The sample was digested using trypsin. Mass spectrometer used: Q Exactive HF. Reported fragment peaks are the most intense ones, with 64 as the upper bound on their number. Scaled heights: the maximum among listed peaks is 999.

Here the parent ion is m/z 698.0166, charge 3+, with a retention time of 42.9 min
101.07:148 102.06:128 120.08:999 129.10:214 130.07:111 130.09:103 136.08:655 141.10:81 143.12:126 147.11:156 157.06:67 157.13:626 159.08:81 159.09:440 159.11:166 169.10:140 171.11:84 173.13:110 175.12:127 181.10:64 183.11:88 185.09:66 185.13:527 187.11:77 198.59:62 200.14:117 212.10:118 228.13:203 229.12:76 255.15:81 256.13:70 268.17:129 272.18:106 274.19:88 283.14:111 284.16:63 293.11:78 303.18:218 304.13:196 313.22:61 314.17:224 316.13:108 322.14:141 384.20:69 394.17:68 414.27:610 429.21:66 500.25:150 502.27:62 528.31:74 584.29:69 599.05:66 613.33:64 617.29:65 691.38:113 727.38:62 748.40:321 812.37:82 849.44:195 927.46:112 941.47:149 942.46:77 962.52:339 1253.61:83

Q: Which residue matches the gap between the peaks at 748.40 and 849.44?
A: Spacing 101.04 -> threonine (T), residue mass 101.05.

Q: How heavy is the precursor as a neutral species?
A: Applying (m/z − 1.00728) × 3 yields 2091.028 Da.

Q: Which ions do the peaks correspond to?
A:
  136.08 imm Y
  157.13 a2
  414.27 y4
  185.13 b2
  159.09 imm W
  748.40 y7
  314.17 b3
  129.10 y1-18
  228.13 int LGG
  304.13 int TGY-18
  849.44 y8
  159.11 y3^2+
  147.11 y1
  500.25 b4
  322.14 int TGY
  268.17 int PGL
  102.06 imm E
  143.12 int LG-28
  212.10 int NP
  691.38 y6
  316.13 int EW
  130.09 y1-17
  171.11 int LG
  229.12 int ID
  528.31 y5
  613.33 b5
  727.38 b7

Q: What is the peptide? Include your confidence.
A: ALEWLGGIDSGGSTGYNPGLK
How sure: 99%
Other possibilities: n/a

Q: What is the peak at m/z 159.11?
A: m/z 159.11 is identified as y3^2+, representing the last 3 residues (GLK), charge 2+.

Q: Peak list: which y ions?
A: y1, y3, y4, y5, y6, y7 and y8.